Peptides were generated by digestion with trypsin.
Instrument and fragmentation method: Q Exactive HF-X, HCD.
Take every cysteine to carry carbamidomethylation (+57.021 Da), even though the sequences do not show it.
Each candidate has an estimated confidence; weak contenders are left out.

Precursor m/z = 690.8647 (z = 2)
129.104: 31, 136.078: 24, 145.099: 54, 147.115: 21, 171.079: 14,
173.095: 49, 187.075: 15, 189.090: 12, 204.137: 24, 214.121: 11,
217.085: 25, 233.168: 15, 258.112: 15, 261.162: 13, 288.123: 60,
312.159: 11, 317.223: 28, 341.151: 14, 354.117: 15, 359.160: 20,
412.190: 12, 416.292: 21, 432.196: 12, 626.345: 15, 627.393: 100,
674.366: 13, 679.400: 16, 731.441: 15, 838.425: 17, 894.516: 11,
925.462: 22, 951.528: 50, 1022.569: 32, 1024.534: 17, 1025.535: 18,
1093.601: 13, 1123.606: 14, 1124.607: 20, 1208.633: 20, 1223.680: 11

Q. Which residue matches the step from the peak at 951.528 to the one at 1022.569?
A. Peak-to-peak difference 71.041; matches alanine (A), residue mass 71.037.

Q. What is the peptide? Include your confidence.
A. TADAAGYDTVVLGK - near certain

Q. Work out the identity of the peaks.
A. {"147.12": "y1 +K", "204.14": "y2 +G", "317.22": "y3 +L", "416.29": "y4 +V", "731.44": "y7 +DTV", "951.53": "y9 +GY", "1022.57": "y10 +A", "1093.60": "y11 +A", "1208.63": "y12 +D", "173.10": "b2 +TA", "288.12": "b3 +D", "359.16": "b4 +A", "129.10": "y1-H2O", "341.15": "b4-H2O", "412.19": "b5-H2O", "145.10": "a2", "187.08": "int(AD)", "189.09": "int(DT-CO)", "217.09": "int(DT)", "258.11": "int(ADA)", "136.08": "Imm-Y"}

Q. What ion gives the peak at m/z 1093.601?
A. The peak at m/z 1093.601 comes from y11, that is, the last 11 residues (AAGYDTVVLGK), charge 1+.